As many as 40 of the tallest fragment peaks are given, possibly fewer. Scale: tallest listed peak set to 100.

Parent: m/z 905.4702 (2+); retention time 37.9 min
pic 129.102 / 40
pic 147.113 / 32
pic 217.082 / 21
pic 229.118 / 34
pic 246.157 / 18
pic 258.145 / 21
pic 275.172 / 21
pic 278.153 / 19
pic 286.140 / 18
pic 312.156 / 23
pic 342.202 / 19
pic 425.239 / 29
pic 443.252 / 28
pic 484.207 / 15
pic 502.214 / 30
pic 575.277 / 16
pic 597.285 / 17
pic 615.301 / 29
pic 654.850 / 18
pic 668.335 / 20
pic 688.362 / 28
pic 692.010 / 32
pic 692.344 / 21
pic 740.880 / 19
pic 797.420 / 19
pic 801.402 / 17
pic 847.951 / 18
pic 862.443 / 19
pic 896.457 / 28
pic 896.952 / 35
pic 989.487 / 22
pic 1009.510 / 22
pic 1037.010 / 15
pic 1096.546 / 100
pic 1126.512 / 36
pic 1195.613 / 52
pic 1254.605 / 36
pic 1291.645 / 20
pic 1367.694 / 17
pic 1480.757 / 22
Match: DLLTLKEDYAEMIQK (confidence 99%)
Calculated mass: 1808.9230 Da | Error: +1.6 ppm | Intensity explained: 40% | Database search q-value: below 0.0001 | Source protein: Peptidase M23 (Celly_1506, F0RIK1) | Neutral mass: 1808.926 Da | Stretches of unproven order: E7-E11, M12-I13
Marked peaks:
pic 129.102 / 40 <y1-H2O>
pic 147.113 / 32 <y1>
pic 217.082 / 21 <unassigned>
pic 229.118 / 34 <b2>
pic 246.157 / 18 <unassigned>
pic 258.145 / 21 <y2-NH3>
pic 275.172 / 21 <y2>
pic 278.153 / 19 <unassigned>
pic 286.140 / 18 <unassigned>
pic 312.156 / 23 <unassigned>
pic 342.202 / 19 <b3>
pic 425.239 / 29 <b4-H2O>
pic 443.252 / 28 <b4>
pic 484.207 / 15 <unassigned>
pic 502.214 / 30 <unassigned>
pic 575.277 / 16 <unassigned>
pic 597.285 / 17 <unassigned>
pic 615.301 / 29 <unassigned>
pic 654.850 / 18 <unassigned>
pic 668.335 / 20 <unassigned>
pic 688.362 / 28 <unassigned>
pic 692.010 / 32 <unassigned>
pic 692.344 / 21 <unassigned>
pic 740.880 / 19 <unassigned>
pic 797.420 / 19 <unassigned>
pic 801.402 / 17 <unassigned>
pic 847.951 / 18 <y14++>
pic 862.443 / 19 <unassigned>
pic 896.457 / 28 <parent-H2O++>
pic 896.952 / 35 <parent-NH3++>
pic 989.487 / 22 <unassigned>
pic 1009.510 / 22 <unassigned>
pic 1037.010 / 15 <unassigned>
pic 1096.546 / 100 <unassigned>
pic 1126.512 / 36 <y9>
pic 1195.613 / 52 <unassigned>
pic 1254.605 / 36 <y10>
pic 1291.645 / 20 <b11>
pic 1367.694 / 17 <y11>
pic 1480.757 / 22 <unassigned>

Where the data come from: The study covers Cellulophaga lytica and Pseudosulfitobacter pseudonitzschiae. Experimental condition: material: cells from agar colonies; medium: RMAR agar (1.2% agar). Protein cleavage by trypsin. Precursors were fragmented using HCD; instrument: Orbitrap Exploris 480.